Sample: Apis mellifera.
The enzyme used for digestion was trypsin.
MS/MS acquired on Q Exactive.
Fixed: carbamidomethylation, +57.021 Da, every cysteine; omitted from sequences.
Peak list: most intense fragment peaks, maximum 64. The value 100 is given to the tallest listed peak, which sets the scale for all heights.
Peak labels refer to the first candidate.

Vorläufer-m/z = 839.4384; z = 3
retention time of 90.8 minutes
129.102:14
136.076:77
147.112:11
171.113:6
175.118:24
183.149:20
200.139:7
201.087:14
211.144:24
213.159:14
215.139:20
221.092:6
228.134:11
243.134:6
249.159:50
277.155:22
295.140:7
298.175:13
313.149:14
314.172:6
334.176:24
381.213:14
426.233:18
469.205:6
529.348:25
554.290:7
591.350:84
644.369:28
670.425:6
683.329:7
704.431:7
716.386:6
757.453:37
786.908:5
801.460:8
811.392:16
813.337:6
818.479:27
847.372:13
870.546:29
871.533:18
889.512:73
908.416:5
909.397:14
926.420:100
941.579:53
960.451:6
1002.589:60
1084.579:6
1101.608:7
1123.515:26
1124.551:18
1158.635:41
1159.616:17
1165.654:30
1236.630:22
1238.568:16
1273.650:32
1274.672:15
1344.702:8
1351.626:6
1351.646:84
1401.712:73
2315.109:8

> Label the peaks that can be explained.
- y1-18, 129.102
- imm. Y, 136.076
- y1, 147.112
- a2, 183.149
- internal-NL-28, 200.139
- b2, 211.144
- internal-NL, 228.134
- y2-17, 277.155
- internal-PSQ-18, 295.140
- b3, 298.175
- internal-PSQ, 313.149
- y3, 381.213
- b4, 426.233
- b5, 554.290
- y5, 591.350
- b6, 683.329
- y6, 704.431
- b7, 811.392
- y7, 818.479
- y8, 889.512
- b8-18, 908.416
- b8-17, 909.397
- b8, 926.420
- y9, 1002.589
- y10, 1165.654
- b11, 1238.568
- b12, 1351.646

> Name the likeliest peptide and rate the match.
LPSQQEQDPTNLYIANLPLSFK [0.99]
Another precursor seems to contribute: LYGADGCALIDLLQR, 2+, precursor 839.43. Ions: y1 175.118, b3 334.176, y4 529.348, y5 644.369, y6 757.453, y8 941.579, y9 1101.608, y11 1273.650, y13 1401.712